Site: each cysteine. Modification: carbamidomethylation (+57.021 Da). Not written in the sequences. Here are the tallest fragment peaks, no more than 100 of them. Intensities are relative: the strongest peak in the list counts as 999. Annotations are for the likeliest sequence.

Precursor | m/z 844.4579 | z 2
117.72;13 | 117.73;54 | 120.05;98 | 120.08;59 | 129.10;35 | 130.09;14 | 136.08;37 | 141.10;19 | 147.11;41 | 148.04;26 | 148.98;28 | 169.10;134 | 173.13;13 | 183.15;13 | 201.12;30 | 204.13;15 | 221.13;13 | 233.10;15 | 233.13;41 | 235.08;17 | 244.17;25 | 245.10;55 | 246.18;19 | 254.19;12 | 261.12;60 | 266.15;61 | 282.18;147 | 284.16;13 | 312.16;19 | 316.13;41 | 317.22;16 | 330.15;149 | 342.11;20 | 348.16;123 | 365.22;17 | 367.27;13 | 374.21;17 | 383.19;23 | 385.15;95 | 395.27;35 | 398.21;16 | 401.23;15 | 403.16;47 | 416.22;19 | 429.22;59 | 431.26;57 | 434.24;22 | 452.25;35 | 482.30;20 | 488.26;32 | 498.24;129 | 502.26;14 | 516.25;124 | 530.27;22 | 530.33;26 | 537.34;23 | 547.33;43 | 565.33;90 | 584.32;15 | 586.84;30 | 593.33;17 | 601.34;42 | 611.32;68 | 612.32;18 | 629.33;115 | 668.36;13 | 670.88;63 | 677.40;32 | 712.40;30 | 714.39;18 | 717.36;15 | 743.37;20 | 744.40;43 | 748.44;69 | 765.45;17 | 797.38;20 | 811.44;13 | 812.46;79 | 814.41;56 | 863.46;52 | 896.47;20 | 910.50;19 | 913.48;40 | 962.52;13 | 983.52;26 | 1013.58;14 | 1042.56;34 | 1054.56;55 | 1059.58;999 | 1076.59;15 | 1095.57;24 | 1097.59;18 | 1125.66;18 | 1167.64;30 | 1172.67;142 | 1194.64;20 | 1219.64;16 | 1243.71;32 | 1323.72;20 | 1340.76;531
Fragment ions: {"120.08": "F immonium", "129.10": "y1-H2O", "130.09": "y1-NH3", "141.10": "int PA-CO", "147.11": "y1", "169.10": "int PA", "173.13": "a2", "201.12": "b2", "235.08": "int SM[+15.9949]", "245.10": "int M[+15.9949]P", "246.18": "y2", "282.18": "int PAL", "284.16": "b3-CH4SO", "312.16": "int PVD", "317.22": "y3", "330.15": "b3-H2O", "348.16": "b3", "383.19": "int PVDA", "403.16": "int SM[+15.9949]PA", "429.22": "int M[+15.9949]PAL", "431.26": "y4", "452.25": "b5-CH4SO", "488.26": "a5", "498.24": "b5-H2O", "516.25": "b5", "530.33": "y5", "565.33": "b6-CH4SO", "586.84": "y11++", "593.33": "int PALPVD", "601.34": "a6", "611.32": "b6-H2O", "629.33": "b6", "670.88": "y13++", "677.40": "y6", "712.40": "y14-CH4SO++", "744.40": "y14++", "748.44": "y7", "812.46": "precursor-CH4SO++", "863.46": "y8", "962.52": "y9", "1042.56": "y10-NH3", "1059.58": "y10", "1172.67": "y11", "1243.71": "y12", "1323.72": "y13-NH3", "1340.76": "y13"}
Best candidate: LSM[+15.9949]PALPVDAFVNAVK - confident, 99%
Modified residues: oxidation on M3; Calculated mass: 1686.9015 Da; Explained intensity: 73%; Cleavages seen: 14 of 15; Source protein: Branched-chain-amino-acid aminotransferase (AXG93_3719s1140, A0A176VQ00); Protein positions: 189-204; Species: Marchantia polymorpha; Neutral mass: 1686.901 Da
Further peaks fit a co-eluting peptide: EMPYIASMGIYVVSK, 2+, precursor 844.43. Ions: y7 765.45, y9 983.52, y10 1054.56, y11 1167.64

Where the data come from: Sample: Marchantia polymorpha. Thalli with rhizoids ground, urea/DTT extraction, chloroform-methanol precipitation, trypsin digest; pooled library SCX StageTip fractionation; EASY-nLC 1200 C18 nanoLC, Q Exactive Plus, data-dependent Top15 HCD. Conditions of this sample: run type: fraction series; material: thallus with rhizoids; pooled conditions: Tak-1, Tak-2, Mpfer-1, Mpmri-1; extract: strong cation exchange fractionation; fraction: SCX fraction 7. Peptides were generated by digestion with trypsin. Instrument used: Q Exactive Plus. Fragmentation used: HCD.